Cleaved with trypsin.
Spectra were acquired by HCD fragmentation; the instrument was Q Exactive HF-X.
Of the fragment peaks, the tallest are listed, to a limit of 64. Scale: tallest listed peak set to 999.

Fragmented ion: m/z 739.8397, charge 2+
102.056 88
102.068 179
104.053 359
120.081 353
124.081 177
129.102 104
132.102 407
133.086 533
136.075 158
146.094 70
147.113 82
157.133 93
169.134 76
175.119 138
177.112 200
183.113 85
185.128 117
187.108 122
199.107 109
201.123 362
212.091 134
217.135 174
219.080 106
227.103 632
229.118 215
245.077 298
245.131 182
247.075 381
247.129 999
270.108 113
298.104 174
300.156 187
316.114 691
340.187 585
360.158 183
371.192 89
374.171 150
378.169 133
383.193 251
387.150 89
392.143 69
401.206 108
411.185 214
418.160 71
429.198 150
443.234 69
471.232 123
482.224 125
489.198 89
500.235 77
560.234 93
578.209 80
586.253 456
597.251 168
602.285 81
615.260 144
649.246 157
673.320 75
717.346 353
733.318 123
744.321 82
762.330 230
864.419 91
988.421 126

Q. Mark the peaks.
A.
a1: 102.06
M immonium: 104.05
F immonium: 120.08
y1: 132.10
int AI-CO: 157.13
int AI: 185.13
int PE-CO: 199.11
int LM-CO: 217.14
int MD-CO: 219.08
int PE: 227.10
y2-H2O: 229.12
b2: 245.08
int LM: 245.13
int MD: 247.08
y2: 247.13
b3-H2O: 298.10
int DAI: 300.16
b3: 316.11
int PEL: 340.19
y3-H2O: 360.16
int DAIA: 371.19
int FPE: 374.17
y3: 378.17
b4-H2O: 411.19
b4: 429.20
b5-H2O: 482.22
int DFPE: 489.20
b5: 500.24
int PELMD: 586.25
b6-H2O: 597.25
y5-H2O: 602.29
b6: 615.26
y6: 717.35
b7-H2O: 744.32
b7: 762.33
y7: 864.42
b9: 988.42

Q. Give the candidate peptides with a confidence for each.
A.
  EDAIADFPELMDL	firm, 99%

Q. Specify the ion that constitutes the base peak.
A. For m/z 247.129, the assignment is y2: the last 2 residues (DL), charge 1+.

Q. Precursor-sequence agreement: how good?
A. The theoretical m/z is 739.8396, which gives an error of +0.1 ppm.